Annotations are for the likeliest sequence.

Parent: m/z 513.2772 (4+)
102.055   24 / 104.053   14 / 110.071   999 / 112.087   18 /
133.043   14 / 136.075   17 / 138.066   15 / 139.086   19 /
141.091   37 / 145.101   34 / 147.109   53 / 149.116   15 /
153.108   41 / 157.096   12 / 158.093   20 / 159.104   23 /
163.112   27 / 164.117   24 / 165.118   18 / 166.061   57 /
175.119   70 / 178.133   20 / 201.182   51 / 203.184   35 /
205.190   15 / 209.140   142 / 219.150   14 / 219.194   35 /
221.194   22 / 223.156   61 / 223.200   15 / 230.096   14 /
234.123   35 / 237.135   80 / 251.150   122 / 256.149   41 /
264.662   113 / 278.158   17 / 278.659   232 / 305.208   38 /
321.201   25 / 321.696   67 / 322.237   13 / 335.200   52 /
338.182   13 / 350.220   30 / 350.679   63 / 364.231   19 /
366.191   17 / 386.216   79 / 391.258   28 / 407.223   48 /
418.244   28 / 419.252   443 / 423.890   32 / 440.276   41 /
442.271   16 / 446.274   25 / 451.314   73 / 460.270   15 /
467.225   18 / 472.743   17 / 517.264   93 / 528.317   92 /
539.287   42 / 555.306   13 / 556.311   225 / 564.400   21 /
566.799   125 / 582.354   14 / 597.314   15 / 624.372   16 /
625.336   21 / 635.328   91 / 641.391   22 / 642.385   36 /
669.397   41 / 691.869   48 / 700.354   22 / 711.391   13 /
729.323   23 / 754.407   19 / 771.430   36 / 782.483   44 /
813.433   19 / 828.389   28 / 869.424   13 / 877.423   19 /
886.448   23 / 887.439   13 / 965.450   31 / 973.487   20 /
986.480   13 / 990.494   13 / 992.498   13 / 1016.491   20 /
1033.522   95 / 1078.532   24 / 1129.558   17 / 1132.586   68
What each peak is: y1 +K[iTRAQ8plex] (451.314), y2 +L (564.400), b1 +[iTRAQ8plex]-H (442.271), b3 +EE (700.354), b3²⁺ (350.679), b4 +L (813.433), b4²⁺ (407.223), b5²⁺ +M (472.743), imm. E (102.055), imm. M (104.053), imm. H (110.071), imm. C(cam) (133.043)
Proposed sequence: [iTRAQ8plex]-HEELMLGDPC[Carbamidomethyl]LK[iTRAQ8plex]
Est. probability: 0.95
Modified residues: an iTRAQ 8-plex tag on the N-terminus, carbamidomethylation on C10 and an iTRAQ 8-plex tag on K12
Molecular formula: C75[13C]14H148N22[15N]2O26S2
Calculated mass: 2049.0848 Da
Error: -2.5 ppm
Matched intensity: 25%
Backbone bonds with an ion: 6 of 11
Protein match: Bifunctional glutamate/proline--tRNA ligase (EPRS1, A0A452FIH7)
Residues: 658-669
Order not shown by the fragments: L6-C10

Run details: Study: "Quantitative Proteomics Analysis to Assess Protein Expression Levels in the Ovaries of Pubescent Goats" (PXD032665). The specimen is from Capra hircus. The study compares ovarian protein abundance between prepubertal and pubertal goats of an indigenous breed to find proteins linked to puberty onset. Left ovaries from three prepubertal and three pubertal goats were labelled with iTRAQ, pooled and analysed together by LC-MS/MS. The protease used was trypsin. MS instrument: Q Exactive HF.